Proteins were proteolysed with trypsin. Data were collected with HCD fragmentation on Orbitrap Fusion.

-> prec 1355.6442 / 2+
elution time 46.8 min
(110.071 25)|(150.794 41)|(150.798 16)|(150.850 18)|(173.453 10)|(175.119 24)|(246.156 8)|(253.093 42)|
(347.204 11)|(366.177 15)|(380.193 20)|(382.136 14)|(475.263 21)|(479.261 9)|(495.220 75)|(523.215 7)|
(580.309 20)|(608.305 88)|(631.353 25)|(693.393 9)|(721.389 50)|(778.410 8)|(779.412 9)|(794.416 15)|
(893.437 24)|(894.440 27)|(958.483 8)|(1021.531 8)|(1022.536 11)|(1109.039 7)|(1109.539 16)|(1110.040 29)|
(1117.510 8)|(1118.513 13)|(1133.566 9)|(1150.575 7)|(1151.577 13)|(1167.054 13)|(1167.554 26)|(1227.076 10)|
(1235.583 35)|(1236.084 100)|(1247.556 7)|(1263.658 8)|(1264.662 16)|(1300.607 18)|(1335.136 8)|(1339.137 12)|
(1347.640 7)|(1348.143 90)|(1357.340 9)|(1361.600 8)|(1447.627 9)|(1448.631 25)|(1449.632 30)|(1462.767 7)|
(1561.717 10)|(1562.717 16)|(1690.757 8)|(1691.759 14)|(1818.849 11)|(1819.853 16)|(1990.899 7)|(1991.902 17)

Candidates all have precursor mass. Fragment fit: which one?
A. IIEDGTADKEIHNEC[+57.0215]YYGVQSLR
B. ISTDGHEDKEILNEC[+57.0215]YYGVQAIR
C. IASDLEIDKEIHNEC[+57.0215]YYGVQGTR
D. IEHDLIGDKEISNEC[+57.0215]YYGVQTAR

The answer is D, IEHDLIGDKEISNEC[+57.0215]YYGVQTAR. b and y ions matched: 1 for A, 1 for B, 1 for C and 18 for D.

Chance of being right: 99%
Matched peaks:
imm. H 110.07
y1 175.12
y2 246.16
y3 347.20
int(HDL) 366.18
b3 380.19
int(EHD) 382.14
y4 475.26
int(HDLI) 479.26
b4 495.22
a5 580.31
b5 608.31
y6 631.35
a6 693.39
b6 721.39
b7 778.41
y7 794.42
b8 893.44
b8 isotope 894.44
b9 1021.53
y9 1117.51
b19^2+ 1118.51
b10 1150.58
b11 1263.66
y12 1447.63